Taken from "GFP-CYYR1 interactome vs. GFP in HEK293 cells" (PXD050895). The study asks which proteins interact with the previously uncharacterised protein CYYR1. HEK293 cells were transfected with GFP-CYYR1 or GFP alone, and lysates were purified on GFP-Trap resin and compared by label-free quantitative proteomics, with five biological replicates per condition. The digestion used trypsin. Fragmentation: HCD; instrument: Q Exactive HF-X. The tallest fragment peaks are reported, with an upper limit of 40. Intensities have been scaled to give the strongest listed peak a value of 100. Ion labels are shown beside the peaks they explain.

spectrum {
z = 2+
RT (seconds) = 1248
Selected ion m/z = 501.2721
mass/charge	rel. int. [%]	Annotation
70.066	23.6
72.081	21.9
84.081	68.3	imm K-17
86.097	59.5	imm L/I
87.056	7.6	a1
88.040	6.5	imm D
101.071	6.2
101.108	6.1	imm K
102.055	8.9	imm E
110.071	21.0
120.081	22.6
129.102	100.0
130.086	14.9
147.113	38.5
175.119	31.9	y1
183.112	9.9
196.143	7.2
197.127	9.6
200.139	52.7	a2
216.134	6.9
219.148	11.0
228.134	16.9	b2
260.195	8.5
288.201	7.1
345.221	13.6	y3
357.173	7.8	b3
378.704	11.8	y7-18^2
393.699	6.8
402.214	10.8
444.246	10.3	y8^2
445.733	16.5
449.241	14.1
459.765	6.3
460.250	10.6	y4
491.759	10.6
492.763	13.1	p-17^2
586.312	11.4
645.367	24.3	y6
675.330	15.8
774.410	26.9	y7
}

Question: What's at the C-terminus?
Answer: Arginine, symbol R.

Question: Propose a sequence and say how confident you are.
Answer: NLEGKDIGR (0.99)

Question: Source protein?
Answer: DNA repair and recombination protein RAD54B (RAD54B, Q9Y620), residues 158 to 166.

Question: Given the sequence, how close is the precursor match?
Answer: Since the calculated m/z is 501.2724, the error works out to -0.5 ppm.